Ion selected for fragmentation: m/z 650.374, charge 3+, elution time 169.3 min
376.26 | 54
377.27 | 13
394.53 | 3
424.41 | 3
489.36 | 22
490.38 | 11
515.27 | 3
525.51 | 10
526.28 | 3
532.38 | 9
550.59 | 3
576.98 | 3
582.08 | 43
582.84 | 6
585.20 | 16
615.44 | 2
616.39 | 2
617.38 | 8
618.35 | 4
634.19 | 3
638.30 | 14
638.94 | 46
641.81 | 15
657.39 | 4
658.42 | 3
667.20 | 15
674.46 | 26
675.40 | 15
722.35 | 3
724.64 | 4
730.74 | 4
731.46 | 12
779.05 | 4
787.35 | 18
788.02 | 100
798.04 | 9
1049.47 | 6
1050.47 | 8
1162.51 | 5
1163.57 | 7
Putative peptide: (+229.16)-LM(+15.99)VEESDLLGQLK(+229.16) [0.99]
Modifications: a TMT 6/10/11-plex tag on the N-terminus, oxidation on M2 and a TMT 6/10/11-plex tag on K13
Chemical formula: C80[13C]8H151N17[15N]2O27S
Calculated monoisotopic mass: 1948.0957 Da
Bond coverage: 6 of 12
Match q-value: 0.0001
Species: Homo sapiens
Measured neutral mass: 1948.100 Da
Assigned peaks: y1 at 376.26 | y1 M+1 at 377.27 | y2 at 489.36 | b7++ at 525.51 | b8++ at 582.08 | y3 at 617.38 | y3 M+1 at 618.35 | b9++ at 638.30 | y4-NH3 at 657.39 | b10++ at 667.20 | y4 at 674.46 | y4 M+1 at 675.40 | b12++ or y5 at 787.35 | b7 at 1049.47 | b8 at 1162.51

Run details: The biological material was derived from Homo sapiens. Enzyme: trypsin. Setup: Orbitrap Fusion Lumos, CID. The fragment scans are low resolution (about ±0.5 m/z).